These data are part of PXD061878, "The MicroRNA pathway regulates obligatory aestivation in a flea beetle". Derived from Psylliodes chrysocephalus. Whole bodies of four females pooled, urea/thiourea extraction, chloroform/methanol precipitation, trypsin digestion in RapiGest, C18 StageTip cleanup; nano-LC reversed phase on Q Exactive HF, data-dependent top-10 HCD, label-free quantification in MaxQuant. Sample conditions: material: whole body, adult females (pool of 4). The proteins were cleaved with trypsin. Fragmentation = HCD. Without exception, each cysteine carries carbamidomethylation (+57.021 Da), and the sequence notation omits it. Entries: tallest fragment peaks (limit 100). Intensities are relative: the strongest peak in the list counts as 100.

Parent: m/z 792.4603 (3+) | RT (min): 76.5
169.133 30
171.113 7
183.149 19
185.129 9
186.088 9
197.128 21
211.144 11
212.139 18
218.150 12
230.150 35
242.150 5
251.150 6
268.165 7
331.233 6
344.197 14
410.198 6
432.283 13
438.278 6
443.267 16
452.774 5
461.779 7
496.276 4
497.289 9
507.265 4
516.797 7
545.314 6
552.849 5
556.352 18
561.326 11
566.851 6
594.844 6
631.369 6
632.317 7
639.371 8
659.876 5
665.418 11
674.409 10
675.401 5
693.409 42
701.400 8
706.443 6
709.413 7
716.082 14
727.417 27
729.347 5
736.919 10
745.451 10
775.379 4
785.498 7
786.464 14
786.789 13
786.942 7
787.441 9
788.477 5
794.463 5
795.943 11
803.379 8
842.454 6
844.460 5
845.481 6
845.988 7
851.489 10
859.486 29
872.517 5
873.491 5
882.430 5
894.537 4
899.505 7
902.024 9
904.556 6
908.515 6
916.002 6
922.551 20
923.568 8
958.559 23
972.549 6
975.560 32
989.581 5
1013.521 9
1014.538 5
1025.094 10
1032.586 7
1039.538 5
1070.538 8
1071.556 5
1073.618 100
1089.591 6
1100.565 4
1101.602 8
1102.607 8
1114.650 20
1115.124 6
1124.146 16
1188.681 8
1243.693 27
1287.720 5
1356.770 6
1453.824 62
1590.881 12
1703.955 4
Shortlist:
#1 KTPVFVLHPIEGVVNALETLAK, 99%
PTMs: none
Elemental formula: C111H183N27O30
Calculated monoisotopic mass: 2374.3624 Da
Error: -1.4 ppm
Share of listed intensity explained: 75%
Bond coverage: 21 of 21
Source protein: Fatty acid synthase (PSYICH_LOCUS15116, A0A9P0DBQ1)
Observed mass: 2374.359 Da
Residues whose order the peaks leave open: none
Ions assigned: 169.133 = int(PV-CO); 183.149 = int(PI-CO); 185.129 = int(AL); 186.088 = int(NA); 197.128 = int(PV); 211.144 = int(PI); 212.139 = b2-H2O; 218.150 = y2; 230.150 = b2; 251.150 = int(LH); 331.233 = y3; 344.197 = int(PVF); 432.283 = y4; 443.267 = int(PVFV); 452.774 = b8-H2O++; 461.779 = b8++; 496.276 = int(PIEGV); 497.289 = int(FVLH); 556.352 = int(PVFVL); 561.326 = y5; 566.851 = b10++; 631.369 = b11++; 659.876 = b12++; 674.409 = y6; 693.409 = int(PVFVLH); 709.413 = b13++; 716.082 = y20+++; 727.417 = y14++; 745.451 = y7; 785.498 = b7; 786.464 = precursor-H2O+++; 786.789 = precursor-NH3+++; 786.942 = y15-H2O++; 787.441 = y15-NH3++; 795.943 = y15++; 842.454 = y8-NH3; 851.489 = b16++; 859.486 = y8; 899.505 = b17-NH3++; 902.024 = y17++; 922.551 = b8; 958.559 = y9; 972.549 = b18++; 975.560 = y18++; 1025.094 = y19++; 1073.618 = y20++; 1114.650 = y11; 1115.124 = b21++; 1124.146 = y21++; 1243.693 = y12; 1356.770 = y13; 1453.824 = y14; 1590.881 = y15; 1703.955 = y16